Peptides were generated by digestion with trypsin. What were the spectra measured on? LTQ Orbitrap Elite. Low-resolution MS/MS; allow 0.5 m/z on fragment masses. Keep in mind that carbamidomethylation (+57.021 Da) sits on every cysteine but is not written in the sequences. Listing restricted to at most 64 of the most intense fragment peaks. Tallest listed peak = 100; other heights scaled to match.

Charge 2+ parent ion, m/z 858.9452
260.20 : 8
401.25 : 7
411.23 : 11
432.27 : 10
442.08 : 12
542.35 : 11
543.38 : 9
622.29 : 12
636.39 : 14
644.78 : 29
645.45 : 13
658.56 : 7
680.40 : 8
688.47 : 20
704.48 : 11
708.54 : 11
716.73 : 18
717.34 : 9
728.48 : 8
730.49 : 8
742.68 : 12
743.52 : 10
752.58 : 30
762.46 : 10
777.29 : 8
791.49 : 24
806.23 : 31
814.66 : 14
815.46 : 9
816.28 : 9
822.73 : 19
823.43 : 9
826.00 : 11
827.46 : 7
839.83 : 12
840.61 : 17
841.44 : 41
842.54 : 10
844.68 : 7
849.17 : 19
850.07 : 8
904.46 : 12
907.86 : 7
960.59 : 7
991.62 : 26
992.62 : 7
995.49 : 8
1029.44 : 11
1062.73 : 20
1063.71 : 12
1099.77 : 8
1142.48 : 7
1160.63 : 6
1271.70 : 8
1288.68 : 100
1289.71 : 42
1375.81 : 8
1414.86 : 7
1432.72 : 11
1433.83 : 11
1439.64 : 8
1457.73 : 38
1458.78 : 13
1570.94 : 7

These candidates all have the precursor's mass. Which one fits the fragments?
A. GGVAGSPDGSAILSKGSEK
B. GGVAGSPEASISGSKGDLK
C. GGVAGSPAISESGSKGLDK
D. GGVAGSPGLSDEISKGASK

B. b and y ions that find a matching peak: 8 for A, 16 for B, 12 for C and 9 for D.

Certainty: 99%
Fragment assignments:
y13: 1288.68
y13 M+1: 1289.71
b17: 1457.73
y16++: 752.58
y10: 991.62
y8: 791.49
y14++: 688.47
y11: 1062.73
b17 M+1: 1458.78
y11 M+1: 1063.71
y9: 904.46
y7: 704.48
b6-H2O: 411.23
y15: 1432.72
y5-H2O: 542.35
y15 M+1: 1433.83
y4: 432.27
y2: 260.20
y14: 1375.81
y13-NH3: 1271.70
b12-H2O: 995.49
b17-H2O: 1439.64
y15-H2O: 1414.86
a6: 401.25
b18: 1570.94
y10 M+1: 992.62